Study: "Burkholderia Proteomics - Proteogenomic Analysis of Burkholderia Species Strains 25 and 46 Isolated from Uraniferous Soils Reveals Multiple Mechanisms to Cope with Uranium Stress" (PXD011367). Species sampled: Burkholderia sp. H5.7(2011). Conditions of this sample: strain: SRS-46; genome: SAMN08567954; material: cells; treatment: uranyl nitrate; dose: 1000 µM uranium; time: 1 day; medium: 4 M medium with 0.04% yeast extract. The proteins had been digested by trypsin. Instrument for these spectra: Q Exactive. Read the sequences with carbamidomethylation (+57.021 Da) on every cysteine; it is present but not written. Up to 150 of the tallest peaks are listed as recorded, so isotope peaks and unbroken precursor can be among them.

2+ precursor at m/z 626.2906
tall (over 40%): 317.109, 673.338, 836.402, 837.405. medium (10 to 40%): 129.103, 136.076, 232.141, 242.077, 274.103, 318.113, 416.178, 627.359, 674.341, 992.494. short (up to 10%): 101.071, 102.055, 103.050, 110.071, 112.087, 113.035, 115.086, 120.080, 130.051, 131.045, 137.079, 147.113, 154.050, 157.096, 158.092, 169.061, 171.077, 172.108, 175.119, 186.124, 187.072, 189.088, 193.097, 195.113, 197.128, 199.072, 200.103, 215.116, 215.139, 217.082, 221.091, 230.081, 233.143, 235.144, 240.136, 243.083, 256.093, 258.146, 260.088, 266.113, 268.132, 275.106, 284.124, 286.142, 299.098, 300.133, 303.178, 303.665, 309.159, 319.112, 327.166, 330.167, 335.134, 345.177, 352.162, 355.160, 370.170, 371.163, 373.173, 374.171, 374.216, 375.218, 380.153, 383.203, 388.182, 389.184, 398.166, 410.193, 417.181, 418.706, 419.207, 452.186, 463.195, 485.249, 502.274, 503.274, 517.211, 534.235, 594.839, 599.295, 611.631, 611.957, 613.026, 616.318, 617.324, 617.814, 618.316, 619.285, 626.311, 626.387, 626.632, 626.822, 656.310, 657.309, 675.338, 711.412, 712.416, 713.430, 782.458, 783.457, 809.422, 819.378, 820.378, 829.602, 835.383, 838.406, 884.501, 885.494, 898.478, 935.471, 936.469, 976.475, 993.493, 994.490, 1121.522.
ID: [+43.0058]-SEGVYGNQAAGR, 90%
PTMs: carbamylation on the N-terminus; Intensity explained: 80%; Bond coverage: 11 of 11; Precursor neutral mass: 1250.567 Da; Stretches of unproven order: none
Ion assignments:
imm(Q): 101.071
imm(E): 102.055
a1: 103.050
imm(R-NH3): 112.087
internal-GV-CO: 129.103
b1: 131.045
imm(Y): 136.076
imm(Y) isotope: 137.079
internal-GV: 157.096
y1-NH3: 158.092
internal-EG-H2O: 169.061
internal-QA-CO: 172.108
y1: 175.119
internal-EG: 187.072
internal-YG-CO: 193.097
internal-QA: 200.103
y2-NH3: 215.116
internal-YG: 221.091
y2: 232.141
y2 isotope: 233.143
b2-H2O: 242.077
b2-H2O isotope: 243.083
b2: 260.088
internal-EGV-H2O: 268.132
internal-EGV: 286.142
b3-H2O: 299.098
internal-GNQ: 300.133
y3: 303.178
b3: 317.109
b3 isotope: 318.113
b3 2nd isotope: 319.112
internal-YGN: 335.134
y4: 374.216
y4 isotope: 375.218
a4: 388.182
a4 isotope: 389.184
b4-H2O: 398.166
y8-NH3++: 410.193
b4: 416.178
b4 isotope: 417.181
y8++: 418.706
y8++ isotope: 419.207
internal-YGNQ: 463.195
y5-NH3: 485.249
y5: 502.274
y5 isotope: 503.274
y6-NH3: 599.295
y6: 616.318
y6 isotope: 617.324
y7-NH3: 656.310
y7-NH3 isotope: 657.309
y7: 673.338
y7 isotope: 674.341
y8-NH3: 819.378
y8-NH3 isotope: 820.378
y8: 836.402
y8 isotope: 837.405
y8 2nd isotope: 838.406
y9: 935.471
y9 isotope: 936.469
y10: 992.494
y10 isotope: 993.493
y10 2nd isotope: 994.490